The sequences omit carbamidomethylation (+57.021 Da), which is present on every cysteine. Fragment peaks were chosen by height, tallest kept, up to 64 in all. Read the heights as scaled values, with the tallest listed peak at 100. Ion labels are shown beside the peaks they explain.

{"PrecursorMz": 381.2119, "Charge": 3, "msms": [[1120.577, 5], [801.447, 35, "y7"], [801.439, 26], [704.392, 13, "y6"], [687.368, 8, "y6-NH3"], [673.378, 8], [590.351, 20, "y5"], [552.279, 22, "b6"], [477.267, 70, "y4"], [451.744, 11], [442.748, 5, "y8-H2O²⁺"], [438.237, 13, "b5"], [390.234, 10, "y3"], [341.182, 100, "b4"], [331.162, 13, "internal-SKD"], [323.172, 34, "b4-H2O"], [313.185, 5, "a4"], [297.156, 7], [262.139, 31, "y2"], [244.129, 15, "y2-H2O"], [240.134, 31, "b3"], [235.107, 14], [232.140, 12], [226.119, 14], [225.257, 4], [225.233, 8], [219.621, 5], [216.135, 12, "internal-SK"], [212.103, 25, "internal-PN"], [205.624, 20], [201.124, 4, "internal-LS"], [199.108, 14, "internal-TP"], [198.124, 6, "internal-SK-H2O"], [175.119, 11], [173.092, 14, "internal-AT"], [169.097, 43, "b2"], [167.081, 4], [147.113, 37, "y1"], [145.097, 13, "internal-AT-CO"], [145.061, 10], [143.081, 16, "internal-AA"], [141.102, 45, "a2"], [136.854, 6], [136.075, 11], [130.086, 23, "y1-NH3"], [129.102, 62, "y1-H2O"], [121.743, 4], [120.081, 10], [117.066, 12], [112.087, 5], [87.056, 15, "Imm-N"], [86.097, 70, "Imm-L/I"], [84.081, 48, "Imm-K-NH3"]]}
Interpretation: PAATPNLSKDK - 99%
Formula: C49H84N14O17 | Error: -0.0 ppm | Backbone bonds with an ion: 9 of 10 | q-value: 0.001 | Protein match: Protein MRH1 (MRH1, Q12117) | Neutral mass: 1140.614 Da | Order not shown by the fragments: P1-A2

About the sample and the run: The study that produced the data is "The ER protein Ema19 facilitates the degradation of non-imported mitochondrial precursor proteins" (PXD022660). Organisms in this study: Chlamydomonas reinhardtii and Saccharomyces cerevisiae. Sample details: material: cell lysate; medium: full medium with 2% glucose; extract: GFP-Trap co-immunoprecipitation, on-bead tryptic digest. Proteins were subjected to digestion with trypsin. Measurements were performed with Q Exactive HF as the instrument. Note that fragments of known charge are reported as if singly charged.